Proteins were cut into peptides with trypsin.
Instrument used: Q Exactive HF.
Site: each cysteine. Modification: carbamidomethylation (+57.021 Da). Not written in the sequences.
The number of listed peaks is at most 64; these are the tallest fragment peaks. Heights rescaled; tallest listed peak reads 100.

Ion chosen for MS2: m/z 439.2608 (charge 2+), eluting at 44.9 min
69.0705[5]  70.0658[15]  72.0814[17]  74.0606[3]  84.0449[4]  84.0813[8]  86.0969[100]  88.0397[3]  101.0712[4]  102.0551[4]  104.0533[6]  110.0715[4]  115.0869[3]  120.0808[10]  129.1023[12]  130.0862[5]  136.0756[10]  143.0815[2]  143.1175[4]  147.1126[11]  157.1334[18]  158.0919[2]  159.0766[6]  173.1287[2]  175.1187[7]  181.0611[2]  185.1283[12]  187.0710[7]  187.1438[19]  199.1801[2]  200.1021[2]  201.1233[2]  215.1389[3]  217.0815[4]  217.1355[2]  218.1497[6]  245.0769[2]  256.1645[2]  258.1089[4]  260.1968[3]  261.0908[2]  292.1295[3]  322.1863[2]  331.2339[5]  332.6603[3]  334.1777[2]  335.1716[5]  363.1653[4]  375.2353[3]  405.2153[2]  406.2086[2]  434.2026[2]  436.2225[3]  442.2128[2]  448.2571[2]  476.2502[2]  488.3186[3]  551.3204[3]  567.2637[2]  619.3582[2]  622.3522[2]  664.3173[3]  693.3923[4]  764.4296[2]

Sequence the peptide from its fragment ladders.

The 2+ precursor ion, m/z 439.2608, has neutral mass 876.507 Da.

y series, read from the C-terminus, starting from water plus a proton (19.018):
y1 147.1126: +128.0948 = K
y2 218.1497: +71.0371 = A
y3 331.2339: +113.0842 = L/I
y5 551.3204: +220.0865 = a gap (could be G + Y, in either order)
y6 622.3522: +71.0318 = A
y7 693.3923: +71.0401 = A
y8 764.4296: +71.0373 = A
Last y -> MH+ (whole peptide): 113.08 = L/I

b series, reading in from the N-terminus, initial value a proton (1.007):
b2 185.1283: +184.1210 = a gap (could be A + L/I, in either order)
b3 256.1645: +71.0362 = A

Combined: LAAA[220.0865]LAK. These steps give only the mass of each gap. I and L are not distinguished.

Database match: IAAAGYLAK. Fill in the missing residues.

The gap of 220.0865 is GY, calculated 220.085.
Calculated mass 876.507 Da; observed 876.507 Da.

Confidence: 0.99
Annotated peaks: y1 at 147.11 | y2 at 218.15 | y3 at 331.23 | y5 at 551.32 | y6 at 622.35 | y7 at 693.39 | y8 at 764.43 | b2 at 185.13 | b3 at 256.16 | y1-H2O at 129.10 | y1-NH3 at 130.09 | y2-NH3 at 201.12 | a2 at 157.13 | internal AA-CO at 115.09 | internal AA at 143.08 | internal AAG at 200.10 | internal AGY at 292.13 | internal GYL at 334.18 | internal AAGY at 363.17 | internal AGYL at 405.22 | Imm-K-NH3 at 84.08 | Imm-L/I at 86.10 | Imm-Y at 136.08